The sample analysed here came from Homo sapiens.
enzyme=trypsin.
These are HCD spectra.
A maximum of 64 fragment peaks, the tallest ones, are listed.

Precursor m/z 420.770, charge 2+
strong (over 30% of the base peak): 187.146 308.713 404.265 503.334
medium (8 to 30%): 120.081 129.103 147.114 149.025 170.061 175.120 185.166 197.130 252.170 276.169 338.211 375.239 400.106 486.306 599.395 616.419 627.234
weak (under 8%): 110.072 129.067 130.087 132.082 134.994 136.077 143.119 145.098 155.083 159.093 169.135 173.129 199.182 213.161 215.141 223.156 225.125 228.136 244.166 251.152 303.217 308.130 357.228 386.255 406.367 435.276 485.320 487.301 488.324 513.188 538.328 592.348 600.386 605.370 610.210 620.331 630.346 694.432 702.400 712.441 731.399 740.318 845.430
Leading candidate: (pyro)-QIIVTRK [95%]
Modified residues: cyclisation to pyroglutamate on the N-terminus
Formula: C38H69N11O10
Intensity explained: 61%
From protein: Pre-mRNA-processing-splicing factor 8 (PRPF8, Q6P2Q9)
Location: 1860-1866
Precursor neutral mass: 839.525 Da
Ions assigned: y1-H2O at 129.103; y1-NH3 at 130.087; y1 at 147.114; int. IV-CO at 185.166; a2 at 197.130; int. IV at 213.161; b2 at 225.125; y4++ at 252.170; y2 at 303.217; y5++ at 308.713; b3 at 338.211; int. VTR at 357.228; y3-H2O at 386.255; y3 at 404.265; y4-H2O at 485.320; y4-NH3 at 486.306; y4 at 503.334; b5 at 538.328; y5-NH3 at 599.395; y5 at 616.419; b6 at 694.432